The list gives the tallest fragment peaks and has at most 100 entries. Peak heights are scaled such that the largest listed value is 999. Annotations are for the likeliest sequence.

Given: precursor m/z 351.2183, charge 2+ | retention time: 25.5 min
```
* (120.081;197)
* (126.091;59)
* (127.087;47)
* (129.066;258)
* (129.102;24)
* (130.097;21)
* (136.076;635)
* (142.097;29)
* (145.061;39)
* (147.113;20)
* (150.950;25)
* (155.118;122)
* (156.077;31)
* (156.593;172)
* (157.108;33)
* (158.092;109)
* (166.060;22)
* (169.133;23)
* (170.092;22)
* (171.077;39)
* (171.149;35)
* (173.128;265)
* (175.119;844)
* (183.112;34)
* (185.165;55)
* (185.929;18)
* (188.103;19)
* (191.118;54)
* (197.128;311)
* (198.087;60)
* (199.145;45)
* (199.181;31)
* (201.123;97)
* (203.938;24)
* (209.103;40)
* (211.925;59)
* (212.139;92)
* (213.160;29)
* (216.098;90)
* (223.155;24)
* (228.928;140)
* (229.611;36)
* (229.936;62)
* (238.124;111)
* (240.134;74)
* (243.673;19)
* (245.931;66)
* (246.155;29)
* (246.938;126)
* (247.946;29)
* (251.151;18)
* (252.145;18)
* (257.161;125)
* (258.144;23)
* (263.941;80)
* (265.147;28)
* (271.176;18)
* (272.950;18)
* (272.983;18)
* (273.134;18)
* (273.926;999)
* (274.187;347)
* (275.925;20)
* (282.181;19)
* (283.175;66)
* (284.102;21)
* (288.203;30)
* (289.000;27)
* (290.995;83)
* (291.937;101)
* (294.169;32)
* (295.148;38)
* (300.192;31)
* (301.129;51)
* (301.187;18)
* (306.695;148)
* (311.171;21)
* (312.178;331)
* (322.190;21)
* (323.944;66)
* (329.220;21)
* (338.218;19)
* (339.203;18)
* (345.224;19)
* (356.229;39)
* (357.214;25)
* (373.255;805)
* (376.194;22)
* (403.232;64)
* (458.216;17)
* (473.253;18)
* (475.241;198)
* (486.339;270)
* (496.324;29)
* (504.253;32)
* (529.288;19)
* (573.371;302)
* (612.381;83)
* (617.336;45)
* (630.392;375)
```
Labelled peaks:
- 175.119: y1
- 274.187: y2
- 373.255: y3
- 486.339: y4
- 243.673: y4²⁺
- 573.371: y5
- 630.392: y6
- 129.066: b2
- 216.098: b3
- 157.108: y1-H2O
- 158.092: y1-NH3
- 257.161: y2-NH3
- 356.229: y3-NH3
- 612.381: y6-H2O
- 306.695: y6-H2O²⁺
- 198.087: b3-H2O
- 311.171: b4-H2O
- 188.103: a3
- 240.134: internal GSL-H2O
- 258.144: internal GSL
- 282.181: internal SLV-H2O
- 300.192: internal SLV
- 357.214: internal GSLV
ID: AGSLVVR [confident, 99%]
Modifications: none; Theoretical neutral mass: 700.4232 Da; Protein: K Homology domain-containing protein (PTSG_00962, F2TY00); Protein positions: 115-121; Species: Salpingoeca rosetta; Precursor neutral mass: 700.422 Da

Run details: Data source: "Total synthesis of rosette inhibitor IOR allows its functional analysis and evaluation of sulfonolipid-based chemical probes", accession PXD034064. Protein digestion was performed with trypsin.